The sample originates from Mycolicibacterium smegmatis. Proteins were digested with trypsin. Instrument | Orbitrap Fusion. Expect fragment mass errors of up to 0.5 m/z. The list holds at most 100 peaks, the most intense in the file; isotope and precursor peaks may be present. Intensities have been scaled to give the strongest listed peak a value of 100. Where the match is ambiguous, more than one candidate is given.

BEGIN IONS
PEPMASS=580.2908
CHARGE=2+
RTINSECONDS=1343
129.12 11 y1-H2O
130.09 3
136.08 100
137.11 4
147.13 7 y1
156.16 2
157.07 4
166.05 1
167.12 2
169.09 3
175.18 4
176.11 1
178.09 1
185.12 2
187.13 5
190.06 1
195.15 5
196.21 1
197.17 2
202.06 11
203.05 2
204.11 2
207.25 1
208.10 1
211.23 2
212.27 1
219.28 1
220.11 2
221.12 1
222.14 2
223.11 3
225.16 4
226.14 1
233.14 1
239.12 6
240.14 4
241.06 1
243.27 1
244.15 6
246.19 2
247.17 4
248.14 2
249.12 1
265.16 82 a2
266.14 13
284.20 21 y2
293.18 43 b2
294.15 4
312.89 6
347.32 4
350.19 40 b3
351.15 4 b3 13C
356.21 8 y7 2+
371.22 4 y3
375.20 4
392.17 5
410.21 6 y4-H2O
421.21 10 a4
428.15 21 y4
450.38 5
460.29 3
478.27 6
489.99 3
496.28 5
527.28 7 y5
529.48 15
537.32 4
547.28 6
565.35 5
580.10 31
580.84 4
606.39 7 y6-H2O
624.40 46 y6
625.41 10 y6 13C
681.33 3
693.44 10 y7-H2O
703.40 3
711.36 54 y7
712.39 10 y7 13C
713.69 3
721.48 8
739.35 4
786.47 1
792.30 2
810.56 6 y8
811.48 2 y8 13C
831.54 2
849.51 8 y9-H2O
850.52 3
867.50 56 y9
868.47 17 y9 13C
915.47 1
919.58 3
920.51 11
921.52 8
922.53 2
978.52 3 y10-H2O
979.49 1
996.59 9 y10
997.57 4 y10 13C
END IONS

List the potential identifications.
YEGVSPVGSHK, firm, 99%

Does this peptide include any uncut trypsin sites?
It has none.